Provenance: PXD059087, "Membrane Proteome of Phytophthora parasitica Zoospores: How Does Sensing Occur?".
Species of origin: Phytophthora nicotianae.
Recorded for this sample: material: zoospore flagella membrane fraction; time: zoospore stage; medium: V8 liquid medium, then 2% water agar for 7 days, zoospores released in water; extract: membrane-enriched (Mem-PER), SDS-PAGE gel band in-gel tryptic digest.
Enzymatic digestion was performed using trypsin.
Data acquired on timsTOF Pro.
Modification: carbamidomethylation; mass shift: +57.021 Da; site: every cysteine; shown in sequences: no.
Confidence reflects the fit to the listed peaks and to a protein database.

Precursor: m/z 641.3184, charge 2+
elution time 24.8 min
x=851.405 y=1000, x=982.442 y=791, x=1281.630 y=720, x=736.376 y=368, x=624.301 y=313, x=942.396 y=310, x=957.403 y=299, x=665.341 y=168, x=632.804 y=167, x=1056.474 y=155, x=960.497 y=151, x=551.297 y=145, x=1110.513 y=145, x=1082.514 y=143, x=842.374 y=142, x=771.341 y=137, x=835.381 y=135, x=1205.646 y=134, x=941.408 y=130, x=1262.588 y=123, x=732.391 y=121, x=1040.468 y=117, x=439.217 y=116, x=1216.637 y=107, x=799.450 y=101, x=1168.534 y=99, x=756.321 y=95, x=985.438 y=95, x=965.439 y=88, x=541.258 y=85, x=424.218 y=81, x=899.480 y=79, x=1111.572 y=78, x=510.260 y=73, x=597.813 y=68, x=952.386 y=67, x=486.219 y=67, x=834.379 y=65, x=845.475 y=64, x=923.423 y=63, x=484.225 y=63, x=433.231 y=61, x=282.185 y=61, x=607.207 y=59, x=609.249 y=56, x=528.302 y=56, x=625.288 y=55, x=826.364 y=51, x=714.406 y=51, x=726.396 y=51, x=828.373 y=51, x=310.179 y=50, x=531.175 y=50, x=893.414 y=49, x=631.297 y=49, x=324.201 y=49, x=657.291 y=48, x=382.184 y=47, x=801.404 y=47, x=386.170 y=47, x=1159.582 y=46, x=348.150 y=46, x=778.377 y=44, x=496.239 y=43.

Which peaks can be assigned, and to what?
551.297 → y_4
665.341 → y_5 +N
736.376 → y_6 +A
851.405 → y_7 +D
982.442 → y_8 +M
541.258 → y_9^2 +V
1168.534 → y_10 +S
834.379 → y_7-NH3
282.185 → b_3-H2O
632.804 → precursor-NH3^2
1281.630 → precursor

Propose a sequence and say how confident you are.
1. LSVMDANTFQR, 99%

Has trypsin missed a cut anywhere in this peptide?
Zero.